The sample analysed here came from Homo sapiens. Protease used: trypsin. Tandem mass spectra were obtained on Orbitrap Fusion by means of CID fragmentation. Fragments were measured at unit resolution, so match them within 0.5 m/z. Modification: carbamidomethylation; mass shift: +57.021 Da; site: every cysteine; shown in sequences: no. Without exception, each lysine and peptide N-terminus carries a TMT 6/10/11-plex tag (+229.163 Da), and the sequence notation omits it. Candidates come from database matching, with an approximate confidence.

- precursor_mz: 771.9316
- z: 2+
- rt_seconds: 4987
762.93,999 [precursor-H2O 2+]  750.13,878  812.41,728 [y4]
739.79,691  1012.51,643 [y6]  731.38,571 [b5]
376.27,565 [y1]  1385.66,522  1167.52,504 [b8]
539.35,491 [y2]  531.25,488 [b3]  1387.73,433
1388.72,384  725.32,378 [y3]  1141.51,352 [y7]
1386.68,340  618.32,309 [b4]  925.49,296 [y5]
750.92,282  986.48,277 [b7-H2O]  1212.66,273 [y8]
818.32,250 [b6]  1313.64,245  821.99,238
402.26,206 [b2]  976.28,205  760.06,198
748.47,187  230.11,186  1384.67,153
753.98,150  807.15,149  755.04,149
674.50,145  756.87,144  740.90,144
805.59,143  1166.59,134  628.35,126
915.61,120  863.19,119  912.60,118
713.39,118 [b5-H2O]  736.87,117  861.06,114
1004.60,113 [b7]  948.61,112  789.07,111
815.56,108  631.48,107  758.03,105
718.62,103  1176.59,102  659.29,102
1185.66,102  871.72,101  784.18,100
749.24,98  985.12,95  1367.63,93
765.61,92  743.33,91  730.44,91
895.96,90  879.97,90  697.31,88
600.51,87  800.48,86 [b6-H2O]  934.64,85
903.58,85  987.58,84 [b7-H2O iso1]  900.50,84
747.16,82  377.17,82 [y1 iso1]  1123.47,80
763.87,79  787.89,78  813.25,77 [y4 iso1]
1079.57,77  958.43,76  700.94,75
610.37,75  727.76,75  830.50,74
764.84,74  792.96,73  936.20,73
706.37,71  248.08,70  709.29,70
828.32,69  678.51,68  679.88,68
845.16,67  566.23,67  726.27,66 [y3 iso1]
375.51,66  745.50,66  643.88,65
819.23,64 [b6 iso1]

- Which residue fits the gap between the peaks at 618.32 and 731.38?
  The spacing comes out at 113.06. That corresponds to leucine or isoleucine (L/I), residue mass 113.08.

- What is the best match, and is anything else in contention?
    TAESLSWYK (prob. 99%)

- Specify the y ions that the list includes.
  y1, y2, y3, y4, y5, y6, y7 and y8.

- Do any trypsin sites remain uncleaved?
  None were missed.

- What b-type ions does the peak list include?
  b2, b3, b4, b5, b6, b7 and b8.

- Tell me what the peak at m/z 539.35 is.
  It is y2 at m/z 539.35: the last 2 residues (YK), charge 1+.